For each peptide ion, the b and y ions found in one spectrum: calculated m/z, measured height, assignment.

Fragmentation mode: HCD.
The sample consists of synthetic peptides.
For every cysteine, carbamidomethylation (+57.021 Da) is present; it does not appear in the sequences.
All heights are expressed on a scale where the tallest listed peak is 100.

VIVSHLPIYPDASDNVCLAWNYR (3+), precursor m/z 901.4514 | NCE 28
175.119	23	y1
213.160	16	b2
312.228	6	b3
338.182	17	y2
452.225	38	y3
536.319	9	b5
638.305	58	y4
649.403	65	b6
699.317	7	y11++
709.342	63	y5
811.415	17	b15++
822.426	40	y6
840.875	30	y14++
859.540	31	b8
860.949	19	b16++
982.456	100	y7
1022.603	71	b9
1081.525	22	y8

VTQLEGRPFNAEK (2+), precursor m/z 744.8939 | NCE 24
147.113	47	y1
201.123	15	b2
276.155	27	y2
329.182	33	b3
347.193	18	y3
442.266	20	b4
461.235	11	y4
571.309	24	b5
571.801	6	b10++
580.807	10	y10++
607.320	14	b11++
644.836	76	y11++
671.841	17	b12++
695.360	100	y12++
705.357	45	y6
784.431	46	b7
918.479	57	y8
1028.552	9	b9
1047.522	53	y9
1142.595	13	b10
1160.606	39	y10
1213.632	28	b11
1288.664	11	y11
1342.675	54	b12

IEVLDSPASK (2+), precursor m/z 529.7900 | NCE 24
147.113	1	y1
234.145	1	y2
243.134	99	b2
305.182	1	y3
342.202	28	b3
359.193	2	y7++
402.235	5	y4
408.727	8	y8++
455.286	5	b4
473.248	3	y9++
489.267	12	y5
570.313	2	b5
604.294	34	y6
657.345	1	b6
717.378	50	y7
816.446	100	y8
825.435	1	b8
912.467	1	b9
945.489	16	y9

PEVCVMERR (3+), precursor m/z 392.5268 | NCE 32
166.114	11	y2++
175.119	35	y1
227.103	19	b2
230.635	1	y3++
296.155	3	y4++
326.171	3	b3
331.220	15	y2
345.689	6	y5++
425.705	30	y6++
460.263	3	y3
475.239	72	y7++
486.202	3	b4
501.231	1	b8++
539.760	100	y8++
585.270	1	b5
591.303	8	y4
690.372	5	y5
850.402	6	y6

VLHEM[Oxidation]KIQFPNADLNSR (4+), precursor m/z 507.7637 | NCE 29
175.119	10	y1
213.160	3	b2
245.143	6	y4++
262.151	24	y2
302.656	2	y5++
338.175	2	y6++
350.219	7	b3
376.194	100	y3
381.539	1	b9+++
413.890	3	b10+++
434.241	2	b7++
443.723	1	y8++
451.904	4	b11+++
475.583	2	b12+++
479.261	3	b4
489.278	70	y4
498.271	7	b8++
571.805	47	b9++
604.305	45	y5
620.331	6	b10++
626.297	4	b5
675.342	15	y6
677.353	39	b11++
712.871	15	b12++
754.392	2	b6
770.385	33	b13++
789.385	3	y7
867.476	4	b7
886.438	2	y8
995.534	5	b8
1142.603	8	b9

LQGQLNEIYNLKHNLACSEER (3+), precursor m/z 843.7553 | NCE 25
175.119	3	y1
242.150	36	b2
299.171	6	b3
304.162	5	y2
427.230	6	b4
540.314	4	b5
558.249	7	y9++
622.296	2	y10++
678.838	3	y11++
680.267	2	y5
735.860	6	y12++
751.304	5	y6
776.418	2	b13++
783.400	2	b7
817.391	12	y13++
833.439	2	b14++
864.388	3	y7
873.933	11	y14++
896.484	2	b8
938.455	9	y15++
978.431	6	y8
995.476	29	y16++
1052.018	25	y17++
1115.490	8	y9
1116.047	7	y18++
1144.558	100	y19++
1208.587	2	y20++
1286.674	2	b11

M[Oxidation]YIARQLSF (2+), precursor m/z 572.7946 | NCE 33
166.086	39	y1
253.118	36	y2
311.106	35	b2
390.197	22	b6++
424.190	33	b3
446.739	4	b7++
490.255	1	b8++
650.362	19	y5
651.328	8	b5
721.399	100	y6
779.387	26	b6
834.483	98	y7
892.471	20	b7
979.503	10	b8
997.547	24	y8

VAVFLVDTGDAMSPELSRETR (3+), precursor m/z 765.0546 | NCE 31
171.113	53	b2
175.119	8	y1
270.181	43	b3
276.167	21	y2
381.217	1	y6++
405.209	1	y3
417.250	14	b4
494.265	3	y8++
530.334	17	b5
537.781	4	y9++
603.301	3	y10++
629.402	2	b6
638.819	45	y11++
648.342	1	y5
696.333	6	y12++
724.844	24	y13++
761.426	3	y6
775.367	63	y14++
832.881	82	y15++
882.415	100	y16++
938.957	56	y17++
987.522	2	y8
1012.491	56	y18++
1017.525	2	b10
1062.026	13	y19++
1074.554	1	y9
1097.544	5	y20++

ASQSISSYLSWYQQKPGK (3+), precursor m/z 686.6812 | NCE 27
147.113	9	y1
159.076	17	b2
204.134	3	y2
279.174	1	y5++
287.135	4	b3
301.187	44	y3
343.203	1	y6++
374.167	11	b4
424.735	4	y7++
429.282	12	y4
487.251	2	b5
517.775	5	y8++
557.341	8	y5
561.291	10	y9++
574.283	1	b6
617.833	12	y10++
661.315	1	b7
685.399	14	y6
699.364	12	y11++
742.880	22	y12++
786.396	100	y13++
842.938	34	y14++
848.462	19	y7
886.454	90	y15++
937.463	1	b9
950.484	20	y16++
994.000	3	y17++
1024.495	1	b10
1034.542	11	y8
1121.574	19	y9
1234.658	6	y10
1397.721	2	y11
1484.753	1	y12
1571.785	2	y13

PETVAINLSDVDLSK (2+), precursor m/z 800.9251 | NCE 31
147.113	13	y1
227.103	91	b2
234.145	27	y2
328.150	100	b3
347.229	19	y3
427.219	30	b4
462.256	30	y4
498.256	56	b5
561.324	22	y5
611.340	17	b6
676.351	14	y6
725.383	7	b7
763.383	45	y7
838.467	6	b8
876.467	30	y8
925.499	2	b9
990.510	75	y9
1040.526	5	b10
1103.594	52	y10
1174.631	73	y11
1254.621	7	b12
1273.700	22	y12
1374.747	33	y13
1503.790	8	y14